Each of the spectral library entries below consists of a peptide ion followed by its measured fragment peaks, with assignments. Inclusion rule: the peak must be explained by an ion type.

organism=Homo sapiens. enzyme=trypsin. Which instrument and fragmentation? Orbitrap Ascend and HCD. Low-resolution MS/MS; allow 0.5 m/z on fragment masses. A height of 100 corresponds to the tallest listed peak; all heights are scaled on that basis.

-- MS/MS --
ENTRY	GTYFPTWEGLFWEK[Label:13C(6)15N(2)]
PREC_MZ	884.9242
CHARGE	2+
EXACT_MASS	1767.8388
Product m/z	relative abundance	Ion
266.11	6	y(2)-H2O
304.09	51	b(3)-H2O
322.07	9	b(3)
441.17	7	a(4)
469.24	10	b(4)
470.23	16	y(3)
617.29	16	y(4)
650.81	17	y(10)++
724.42	13	y(11)++
730.38	5	y(5)
787.51	28	y(6)
835.36	5	b(7)-H2O
916.54	13	y(7)
1102.50	18	y(8)
1203.65	17	y(9)
1282.72	6	y(10)-H2O
1300.63	100	y(10)
1301.57	5	y(10) isotope
1447.63	9	y(11)
Confidence: 0.99